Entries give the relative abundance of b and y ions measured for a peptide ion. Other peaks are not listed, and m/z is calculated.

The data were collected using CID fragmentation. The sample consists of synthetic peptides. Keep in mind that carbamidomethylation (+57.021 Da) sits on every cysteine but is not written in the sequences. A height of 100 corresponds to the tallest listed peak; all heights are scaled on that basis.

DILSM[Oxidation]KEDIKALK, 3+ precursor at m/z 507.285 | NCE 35
147.113 1 y1
166.121 1 y3 2+
229.118 15 b2
230.168 2 y4 2+
260.197 1 y2
286.710 21 y5 2+
331.234 5 y3
342.202 3 b3
344.224 4 y6 2+
352.686 1 b6 2+
408.745 2 y7 2+
417.207 1 b7 2+
429.234 4 b4
459.329 9 y4
472.792 3 y8 2+
474.721 2 b8 2+
531.263 1 b9 2+
546.310 7 y9 2+
572.413 6 y5
576.270 4 b5
589.826 35 y10 2+
595.310 1 b10 2+
630.829 2 b11 2+
646.368 100 y11 2+
687.371 7 b12 2+
687.440 7 y6
702.910 1 y12 2+
704.365 1 b6
816.483 2 y7
833.407 3 b7
944.578 1 y8
948.434 11 b8
1061.518 1 b9
1091.613 1 y9
1178.645 1 y10
1189.613 1 b10
1260.650 1 b11

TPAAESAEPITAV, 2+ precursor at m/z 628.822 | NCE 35
189.123 9 y2
199.108 1 b2
270.145 1 b3
290.171 24 y3
341.182 4 b4
403.255 1 y4
470.225 15 b5
500.308 93 y5
557.257 6 b6
629.350 1 y6
700.388 1 y7
757.336 100 b8
787.420 13 y8
854.389 1 b9
916.462 2 y9
967.473 86 b10
987.499 2 y10
1068.521 68 b11
1139.558 14 b12

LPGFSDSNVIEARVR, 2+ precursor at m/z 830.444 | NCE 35
268.166 4 b3
274.187 4 y2
415.234 8 b4
430.288 2 y3
501.326 36 y4
502.266 13 b5
522.301 62 y9 2+
579.815 6 y10 2+
617.293 28 b6
623.331 7 y11 2+
630.368 7 y5
696.865 10 y12 2+
704.325 3 b7
725.376 100 y13 2+
743.388 19 b14 2+
743.452 19 y6
773.902 42 y14 2+
818.368 6 b8
842.521 5 y7
917.436 10 b9
956.564 3 y8
1030.520 8 b10
1043.596 58 y9
1158.623 2 y10
1159.563 11 b11
1230.600 4 b12
1245.655 4 y11
1386.701 2 b13
1392.723 1 y12
1449.745 3 y13
1485.770 12 b14
1546.797 1 y14

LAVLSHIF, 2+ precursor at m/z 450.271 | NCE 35
166.086 7 y1
185.128 43 b2
252.134 1 y4 2+
279.170 3 y2
284.197 25 b3
311.190 1 b6 2+
358.211 29 y6 2+
367.732 3 b7 2+
393.729 1 y7 2+
397.281 13 b4
416.229 6 y3
484.313 2 b5
503.261 41 y4
616.345 56 y5
621.372 6 b6
715.414 100 y6
734.456 18 b7
786.451 8 y7

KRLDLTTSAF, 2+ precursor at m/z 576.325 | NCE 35
166.086 4 y1
313.703 1 b5 2+
324.155 3 y3
364.227 2 b6 2+
398.287 2 b3
458.267 24 b8 2+
493.785 100 b9 2+
512.277 1 y9 2+
513.314 26 b4
526.251 6 y5
626.398 19 b5
639.335 8 y6
727.446 16 b6
754.362 2 y7
828.494 15 b7
867.446 4 y8
915.526 10 b8
986.563 14 b9
1023.547 3 y9

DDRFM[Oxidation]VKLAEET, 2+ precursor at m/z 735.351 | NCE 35
231.061 6 b2
249.108 3 y2
378.151 2 y3
387.162 8 b3
390.671 1 b6 2+
395.221 1 y7 2+
449.188 3 y4
454.718 2 b7 2+
511.260 11 b8 2+
534.231 6 b4
542.273 3 y9 2+
546.779 9 b9 2+
562.272 9 y5
611.300 21 b10 2+
620.324 43 y10 2+
675.822 53 b11 2+
677.837 100 y11 2+
681.266 20 b5
690.367 18 y6
780.334 60 b6
789.435 5 y7
908.429 29 b7
936.471 2 y8
1021.514 26 b8
1083.539 2 y9
1092.551 22 b9
1221.593 4 b10
1239.640 1 y10
1350.636 1 b11

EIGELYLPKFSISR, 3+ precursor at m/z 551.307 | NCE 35
175.119 1 y1
188.121 1 y3 2+
231.637 1 y4 2+
243.134 2 b2
262.151 1 y2
300.155 5 b3
305.171 1 y5 2+
369.219 3 y6 2+
375.235 2 y3
417.745 49 y7 2+
429.198 1 b4
462.267 5 y4
474.287 43 y8 2+
522.292 1 b9 2+
542.282 1 b5
555.819 13 y9 2+
609.336 10 y5
612.361 100 y10 2+
639.342 1 b11 2+
676.882 6 y11 2+
705.345 40 b6
705.393 40 y12 2+
737.430 1 y6
739.401 1 b13 2+
761.935 1 y13 2+
818.429 1 b7
834.483 5 y7
915.482 1 b8
947.567 1 y8
1110.631 1 y9

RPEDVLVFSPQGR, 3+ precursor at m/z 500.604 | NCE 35
175.119 8 y1
192.106 1 b3 2+
229.130 36 y4 2+
232.140 3 y2
254.161 3 b2
272.646 17 y5 2+
299.153 2 b5 2+
346.180 46 y6 2+
355.695 14 b6 2+
360.199 8 y3
383.204 9 b3
395.714 11 y7 2+
405.229 100 b7 2+
452.256 5 y8 2+
457.252 74 y4
478.764 50 b8 2+
498.231 1 b4
522.280 72 b9 2+
544.284 44 y5
559.304 11 y10 2+
597.299 18 b5
634.835 86 b11 2+
663.346 5 b12 2+
672.351 7 y12 2+
691.352 75 y6
710.383 46 b6
790.421 10 y7
809.452 37 b7
903.505 4 y8
956.520 4 b8
1043.552 3 b9
1140.605 1 b10

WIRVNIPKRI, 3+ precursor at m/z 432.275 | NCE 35
132.102 4 y1
257.179 39 y4 2+
278.174 1 b4 2+
288.203 3 y2
300.171 2 b2
313.721 3 y5 2+
335.195 13 b5 2+
370.742 2 y6 2+
391.737 5 b6 2+
416.298 11 y3
420.277 2 y7 2+
440.264 1 b7 2+
456.272 1 b3
498.327 18 y8 2+
504.311 1 b8 2+
513.351 100 y4
554.869 51 y9 2+
555.340 51 b4
582.362 16 b9 2+
626.435 2 y5
669.383 35 b5
740.478 1 y6
782.467 11 b6
839.546 1 y7
879.520 1 b7

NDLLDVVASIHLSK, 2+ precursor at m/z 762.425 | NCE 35
230.077 5 b2
234.145 6 y2
343.161 48 b3
347.229 16 y3
378.224 1 y7 2+
456.245 13 b4
477.293 4 y9 2+
484.288 30 y4
571.272 19 b5
589.314 9 b11 2+
591.348 16 y11 2+
597.372 30 y5
645.856 6 b12 2+
647.890 41 y12 2+
670.341 36 b6
684.404 58 y6
689.372 8 b13 2+
755.441 60 y7
769.409 4 b7
840.446 14 b8
854.509 100 y8
927.478 8 b9
953.578 41 y9
1040.562 3 b10
1068.605 90 y10
1177.621 20 b11
1181.689 46 y11
1290.705 27 b12
1294.773 3 y12
1377.737 12 b13

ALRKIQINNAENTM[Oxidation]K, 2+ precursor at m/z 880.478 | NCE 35
294.148 7 y2
341.230 16 b3
395.196 9 y3
469.206 18 y8 2+
469.301 18 b8 2+
469.325 18 b4
509.239 31 y4
561.841 2 b10 2+
582.409 49 b5
626.362 8 b11 2+
638.281 11 y5
646.319 4 y11 2+
683.383 7 b12 2+
709.319 22 y6
710.367 56 y12 2+
710.467 56 b6
733.907 17 b13 2+
788.417 14 y13 2+
807.425 53 b14 2+
823.361 83 y7
823.551 83 b7
937.404 72 y8
937.594 72 b8
1050.488 18 y9
1051.637 42 b9
1122.674 35 b10
1178.547 21 y10
1251.717 100 b11
1291.631 11 y11
1365.760 37 b12
1419.726 8 y12
1466.807 18 b13